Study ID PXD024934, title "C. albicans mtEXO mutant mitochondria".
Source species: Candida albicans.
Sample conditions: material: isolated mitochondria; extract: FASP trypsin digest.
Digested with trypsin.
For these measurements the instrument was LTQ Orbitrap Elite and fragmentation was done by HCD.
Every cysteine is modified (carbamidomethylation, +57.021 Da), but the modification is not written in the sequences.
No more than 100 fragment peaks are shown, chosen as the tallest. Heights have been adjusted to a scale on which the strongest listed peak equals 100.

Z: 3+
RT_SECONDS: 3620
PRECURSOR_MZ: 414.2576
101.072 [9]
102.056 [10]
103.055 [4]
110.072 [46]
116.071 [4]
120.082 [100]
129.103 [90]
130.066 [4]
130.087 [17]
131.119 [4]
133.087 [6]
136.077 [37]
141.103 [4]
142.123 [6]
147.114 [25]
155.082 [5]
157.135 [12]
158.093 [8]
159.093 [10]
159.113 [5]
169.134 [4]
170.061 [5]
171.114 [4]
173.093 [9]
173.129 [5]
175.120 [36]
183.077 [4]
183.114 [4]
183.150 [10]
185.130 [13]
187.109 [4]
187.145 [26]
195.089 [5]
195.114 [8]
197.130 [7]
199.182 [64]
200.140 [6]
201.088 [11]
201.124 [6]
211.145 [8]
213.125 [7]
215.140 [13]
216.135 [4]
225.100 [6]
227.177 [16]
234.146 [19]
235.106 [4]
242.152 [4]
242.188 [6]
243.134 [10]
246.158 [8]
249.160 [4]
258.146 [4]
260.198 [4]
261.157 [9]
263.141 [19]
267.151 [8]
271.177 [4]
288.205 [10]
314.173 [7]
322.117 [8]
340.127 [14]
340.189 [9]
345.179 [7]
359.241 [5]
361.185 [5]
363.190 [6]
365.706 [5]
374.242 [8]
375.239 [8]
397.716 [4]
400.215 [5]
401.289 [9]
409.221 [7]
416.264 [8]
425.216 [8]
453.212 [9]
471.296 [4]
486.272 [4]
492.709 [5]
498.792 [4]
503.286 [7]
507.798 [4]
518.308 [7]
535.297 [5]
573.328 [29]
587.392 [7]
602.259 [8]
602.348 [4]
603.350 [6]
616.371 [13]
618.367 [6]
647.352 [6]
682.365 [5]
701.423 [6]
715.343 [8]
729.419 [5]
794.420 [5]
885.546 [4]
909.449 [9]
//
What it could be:
1) LIEALKPIESK	0.99
PTMs: none
Elemental formula: C57H101N13O17
Calculated monoisotopic mass: 1239.7438 Da
Precursor mass error: +5.7 ppm
Cleavages seen: 7 of 10
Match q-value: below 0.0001
Source protein: 5'-3' exoribonuclease 1 (KEM1, A0A1D8PFP3)
Position in protein: 663-673
Taxon: Candida albicans
Observed mass: 1239.751 Da
Residues the ladder does not order: A4-L5, P7-I8
Peak labels: y1-H2O+ (129.10); a2+ (199.18); y5+ (573.33); y1+ (147.11); y2+ (234.15); y1-NH3+ (130.09); b2+ (227.18); E immonium (102.06); y3-H2O++ (173.09); internal PIE (340.19); b7-H2O++ (374.24); y3-H2O+ (345.18); internal IEA (314.17); y6+ (701.42); y3+ (363.19); y2-H2O+ (216.14); y9++ (507.80); y9-H2O++ (498.79); y8+ (885.55)
Likely also present: LTLDFETNKR (3+, m/z 412.89): y1+ (175.12); b2+ (215.14); y4+ (518.31); y5+ (647.35); y6+ (794.42); y7+ (909.45)